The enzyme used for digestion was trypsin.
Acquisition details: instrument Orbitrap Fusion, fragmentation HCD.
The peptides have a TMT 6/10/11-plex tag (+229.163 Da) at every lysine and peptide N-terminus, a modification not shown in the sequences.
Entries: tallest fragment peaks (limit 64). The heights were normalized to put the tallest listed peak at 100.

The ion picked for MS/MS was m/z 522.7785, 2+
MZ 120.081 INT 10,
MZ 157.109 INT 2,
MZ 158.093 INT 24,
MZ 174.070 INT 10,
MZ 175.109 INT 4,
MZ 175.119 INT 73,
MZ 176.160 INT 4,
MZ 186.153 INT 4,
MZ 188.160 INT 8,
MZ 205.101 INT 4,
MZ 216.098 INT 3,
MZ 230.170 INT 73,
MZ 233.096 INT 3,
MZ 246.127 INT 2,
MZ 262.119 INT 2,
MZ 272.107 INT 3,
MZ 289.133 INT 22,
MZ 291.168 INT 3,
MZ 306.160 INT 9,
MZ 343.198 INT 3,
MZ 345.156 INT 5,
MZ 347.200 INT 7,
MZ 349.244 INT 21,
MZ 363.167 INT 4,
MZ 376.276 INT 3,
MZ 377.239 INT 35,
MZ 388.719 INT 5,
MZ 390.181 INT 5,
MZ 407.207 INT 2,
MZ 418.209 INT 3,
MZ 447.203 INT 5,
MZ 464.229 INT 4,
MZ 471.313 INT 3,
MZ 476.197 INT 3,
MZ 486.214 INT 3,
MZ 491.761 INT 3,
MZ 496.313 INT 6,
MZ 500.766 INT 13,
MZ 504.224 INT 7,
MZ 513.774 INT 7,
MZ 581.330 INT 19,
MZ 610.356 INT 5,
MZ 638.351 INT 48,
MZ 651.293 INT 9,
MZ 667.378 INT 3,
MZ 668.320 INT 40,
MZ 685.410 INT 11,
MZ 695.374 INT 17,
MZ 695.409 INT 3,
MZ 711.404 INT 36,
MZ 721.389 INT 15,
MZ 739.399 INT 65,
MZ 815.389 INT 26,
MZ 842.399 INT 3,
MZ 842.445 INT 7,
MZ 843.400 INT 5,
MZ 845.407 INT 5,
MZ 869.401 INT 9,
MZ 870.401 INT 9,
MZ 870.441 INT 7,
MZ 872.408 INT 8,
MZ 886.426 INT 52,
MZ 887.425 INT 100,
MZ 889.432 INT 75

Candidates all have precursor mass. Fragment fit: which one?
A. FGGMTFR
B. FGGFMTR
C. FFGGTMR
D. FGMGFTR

Final answer: C, FFGGTMR. Matches among the b and y ions: 4 for A, 6 for B, 10 for C and 4 for D.

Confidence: 98%
Matched peaks: 175.119 y1; 306.160 y2; 407.207 y3; 464.229 y4; 668.320 y6; 377.239 b1; 581.330 b3; 638.351 b4; 739.399 b5; 870.441 b6; 157.109 y1-H2O; 158.093 y1-NH3; 289.133 y2-NH3; 390.181 y3-NH3; 447.203 y4-NH3; 504.224 y5-NH3; 651.293 y6-NH3; 721.389 b5-H2O; 349.244 a1; 496.313 a2; 610.356 a4; 711.404 a5; 842.445 a6; 513.774 prec-H2O 2+; 205.101 internal-TM-CO; 216.098 internal-GGT; 233.096 internal-TM; 262.119 internal-FGG; 363.167 internal-FGGT; 120.081 Imm-F; 230.170 whole tag